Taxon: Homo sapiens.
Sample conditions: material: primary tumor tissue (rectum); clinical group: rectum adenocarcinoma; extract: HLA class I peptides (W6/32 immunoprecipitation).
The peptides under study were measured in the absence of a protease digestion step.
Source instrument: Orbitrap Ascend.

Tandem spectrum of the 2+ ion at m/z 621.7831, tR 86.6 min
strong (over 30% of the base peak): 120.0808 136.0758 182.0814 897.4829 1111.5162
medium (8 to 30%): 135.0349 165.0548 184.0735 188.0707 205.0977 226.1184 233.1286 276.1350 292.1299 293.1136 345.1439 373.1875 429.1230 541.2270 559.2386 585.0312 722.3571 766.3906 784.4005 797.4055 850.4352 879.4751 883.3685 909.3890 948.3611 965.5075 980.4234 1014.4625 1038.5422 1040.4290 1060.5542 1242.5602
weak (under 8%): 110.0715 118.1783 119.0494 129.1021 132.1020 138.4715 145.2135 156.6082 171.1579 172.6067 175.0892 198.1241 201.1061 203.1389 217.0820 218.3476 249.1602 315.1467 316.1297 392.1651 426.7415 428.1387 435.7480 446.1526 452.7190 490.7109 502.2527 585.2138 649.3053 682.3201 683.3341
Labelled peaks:
132.10 → y_1
136.08 → Y immonium
201.11 → a_2
203.14 → y_2
392.17 → b_3
649.31 → internal PYEMK
722.36 → y_6
909.39 → b_7
1014.46 → y_8
1040.43 → b_8
1111.52 → y_9
1242.56 → precursor
Candidate sequences: {"MPYEMKEMAL": "very strong, 99%"}
Modifications: none
Molecular formula: C54H87N11O16S3
Theoretical neutral mass: 1241.5494 Da
Share of listed intensity explained: 28%
Cleavages seen: 7 of 9
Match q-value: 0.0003
Protein match: Golgi-specific brefeldin A-resistance guanine nucleotide exchange factor 1 (GBF1, Q92538)
Protein's organism: Homo sapiens
Observed mass: 1241.552 Da
Stretches of unproven order: M5-E7